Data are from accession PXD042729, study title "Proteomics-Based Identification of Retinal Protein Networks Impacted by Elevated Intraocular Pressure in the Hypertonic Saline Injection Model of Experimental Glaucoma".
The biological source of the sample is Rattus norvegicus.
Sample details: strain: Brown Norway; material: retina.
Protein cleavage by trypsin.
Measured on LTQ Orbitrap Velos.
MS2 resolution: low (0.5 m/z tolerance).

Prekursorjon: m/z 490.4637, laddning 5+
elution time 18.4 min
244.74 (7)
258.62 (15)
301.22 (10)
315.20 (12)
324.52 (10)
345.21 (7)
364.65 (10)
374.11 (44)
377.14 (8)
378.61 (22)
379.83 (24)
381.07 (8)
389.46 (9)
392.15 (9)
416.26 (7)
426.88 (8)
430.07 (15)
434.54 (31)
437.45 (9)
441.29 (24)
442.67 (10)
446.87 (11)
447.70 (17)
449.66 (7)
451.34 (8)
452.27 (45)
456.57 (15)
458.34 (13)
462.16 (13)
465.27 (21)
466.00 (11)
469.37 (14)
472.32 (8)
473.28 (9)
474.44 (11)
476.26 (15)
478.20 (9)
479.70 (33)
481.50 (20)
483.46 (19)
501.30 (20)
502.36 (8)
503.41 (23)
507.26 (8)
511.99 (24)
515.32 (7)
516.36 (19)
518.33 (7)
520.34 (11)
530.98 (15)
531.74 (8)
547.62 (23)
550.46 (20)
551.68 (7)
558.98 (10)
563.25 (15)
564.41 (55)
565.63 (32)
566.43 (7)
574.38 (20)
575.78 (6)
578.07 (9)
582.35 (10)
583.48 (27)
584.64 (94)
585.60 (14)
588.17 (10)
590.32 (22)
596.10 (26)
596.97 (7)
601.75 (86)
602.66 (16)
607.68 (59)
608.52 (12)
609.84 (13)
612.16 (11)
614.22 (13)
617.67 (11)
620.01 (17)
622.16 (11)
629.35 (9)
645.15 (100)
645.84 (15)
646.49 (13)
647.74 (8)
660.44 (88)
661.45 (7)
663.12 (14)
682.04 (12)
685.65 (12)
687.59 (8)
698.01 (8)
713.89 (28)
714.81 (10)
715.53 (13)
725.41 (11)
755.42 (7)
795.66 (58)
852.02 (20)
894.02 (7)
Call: IHHGAIEDKQPEAYLTAADLKK
Probability correct: 0.99
Theoretical neutral mass: 2447.2809 Da; Matched intensity: 27%; Source protein: Interphotoreceptor matrix proteoglycan 1 (Impg1, Q9ET62); Protein's organism: Rattus norvegicus; Observed mass: 2447.282 Da
Identified fragments: 645.15 y17^3+ or y6 | 660.44 y12^2+ | 607.68 y16^3+ | 795.66 b14^2+ | 564.41 y15^3+ | 713.89 b13^2+ | 503.41 y4 | 574.38 y5 | 852.02 b15^2+ | 516.36 b5 | 612.16 y11^2+ | 629.35 b6 | 437.45 b8^2+